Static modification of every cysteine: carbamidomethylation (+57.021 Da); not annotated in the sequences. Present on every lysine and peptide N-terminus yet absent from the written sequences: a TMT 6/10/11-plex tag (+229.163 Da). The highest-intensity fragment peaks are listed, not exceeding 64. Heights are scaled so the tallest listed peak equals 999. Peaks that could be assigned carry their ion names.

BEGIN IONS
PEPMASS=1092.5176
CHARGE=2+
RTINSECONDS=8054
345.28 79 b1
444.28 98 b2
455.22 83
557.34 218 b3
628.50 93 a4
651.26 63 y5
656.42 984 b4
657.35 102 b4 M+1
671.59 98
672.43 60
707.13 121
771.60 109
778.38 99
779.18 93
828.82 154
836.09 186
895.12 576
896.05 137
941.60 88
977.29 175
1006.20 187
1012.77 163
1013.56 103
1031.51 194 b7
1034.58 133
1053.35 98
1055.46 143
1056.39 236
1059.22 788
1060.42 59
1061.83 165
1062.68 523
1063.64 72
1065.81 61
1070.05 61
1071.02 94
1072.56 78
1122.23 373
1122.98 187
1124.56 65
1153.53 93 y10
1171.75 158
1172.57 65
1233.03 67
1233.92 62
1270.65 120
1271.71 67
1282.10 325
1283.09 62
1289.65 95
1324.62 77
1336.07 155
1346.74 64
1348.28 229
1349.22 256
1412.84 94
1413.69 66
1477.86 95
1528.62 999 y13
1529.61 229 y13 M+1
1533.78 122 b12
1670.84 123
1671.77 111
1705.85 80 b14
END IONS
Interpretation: DVLVPDYGMSNLTACNW - leaning

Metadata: Sample: Homo sapiens. The sample: fraction: 5. Enzymatic digestion was performed using trypsin. The spectra come from Orbitrap Fusion Lumos, and fragmentation was by CID. Fragment masses are of low resolution, good to about 0.5 m/z.